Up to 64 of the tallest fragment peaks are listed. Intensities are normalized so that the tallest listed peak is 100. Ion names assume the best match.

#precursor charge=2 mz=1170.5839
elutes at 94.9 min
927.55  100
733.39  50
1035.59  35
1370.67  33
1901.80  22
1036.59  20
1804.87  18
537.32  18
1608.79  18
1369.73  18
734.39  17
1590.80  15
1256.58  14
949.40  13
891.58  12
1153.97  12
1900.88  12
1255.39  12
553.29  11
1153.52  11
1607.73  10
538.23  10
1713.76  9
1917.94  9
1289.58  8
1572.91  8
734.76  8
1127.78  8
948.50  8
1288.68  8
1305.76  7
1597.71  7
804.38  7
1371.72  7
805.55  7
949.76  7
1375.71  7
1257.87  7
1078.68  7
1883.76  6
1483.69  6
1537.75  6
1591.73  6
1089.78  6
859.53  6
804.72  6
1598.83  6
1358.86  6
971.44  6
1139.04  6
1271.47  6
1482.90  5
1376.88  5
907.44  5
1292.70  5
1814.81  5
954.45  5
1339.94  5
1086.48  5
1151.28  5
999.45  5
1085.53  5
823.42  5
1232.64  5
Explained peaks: y4 at 537.32, y6 at 733.39, y7 at 804.38, y8 at 891.58, y9 at 948.50, y10 at 1035.59, y13 at 1369.73, y14 at 1482.90, y15 at 1597.71, y17²⁺ at 907.44, y18 at 1900.88, b9 at 971.44, b10 at 1085.53, b12 at 1305.76, b16 at 1607.73, b9-NH3 at 954.45, b12-NH3 at 1288.68, b13-NH3 at 1375.71, b16-NH3 at 1590.80, y6 13C at 734.39, y10 13C at 1036.59, b13-NH3 13C at 1376.88, b16-NH3 13C at 1591.73, y15 13C at 1598.83
Possible sequences:
1. INVLSTDDINGYSGSAPVLYNK (confidence 0.99)
PTMs: none
Calculated monoisotopic mass: 2339.1645 Da
Matched intensity: 39%
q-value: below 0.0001
Stretches of unproven order: I1-L4, T6-D7, G11-Y12, P17-V18, L19-K22

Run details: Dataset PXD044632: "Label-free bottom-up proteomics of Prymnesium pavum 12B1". The sample is from Prymnesium parvum. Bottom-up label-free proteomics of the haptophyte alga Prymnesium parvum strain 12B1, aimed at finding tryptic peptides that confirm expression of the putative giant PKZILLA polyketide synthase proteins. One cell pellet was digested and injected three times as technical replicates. Experimental condition: strain: 12B1; material: lyophilized cell pellet; extract: tryptic peptides (urea/SDS lysate). Peptides were produced with trypsin as the protease. Note that the data were acquired on Orbitrap Fusion with CID fragmentation. Low-resolution MS/MS; allow 0.5 m/z on fragment masses.